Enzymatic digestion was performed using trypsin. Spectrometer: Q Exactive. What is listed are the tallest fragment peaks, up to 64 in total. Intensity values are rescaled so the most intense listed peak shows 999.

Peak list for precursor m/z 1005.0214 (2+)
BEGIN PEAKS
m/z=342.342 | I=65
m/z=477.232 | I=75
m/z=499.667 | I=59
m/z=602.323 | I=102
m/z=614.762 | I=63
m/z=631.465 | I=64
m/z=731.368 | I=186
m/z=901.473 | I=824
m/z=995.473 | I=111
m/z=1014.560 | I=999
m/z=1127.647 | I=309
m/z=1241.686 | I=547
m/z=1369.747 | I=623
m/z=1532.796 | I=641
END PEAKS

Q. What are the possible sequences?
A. SLEFYQNILGLEINEAR
Certainty: 0.99

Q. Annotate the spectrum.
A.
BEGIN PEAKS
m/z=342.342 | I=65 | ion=none
m/z=477.232 | I=75 | ion=b4
m/z=499.667 | I=59 | ion=none
m/z=602.323 | I=102 | ion=y5
m/z=614.762 | I=63 | ion=none
m/z=631.465 | I=64 | ion=none
m/z=731.368 | I=186 | ion=y6
m/z=901.473 | I=824 | ion=y8
m/z=995.473 | I=111 | ion=b8
m/z=1014.560 | I=999 | ion=y9
m/z=1127.647 | I=309 | ion=y10
m/z=1241.686 | I=547 | ion=y11
m/z=1369.747 | I=623 | ion=y12
m/z=1532.796 | I=641 | ion=y13
END PEAKS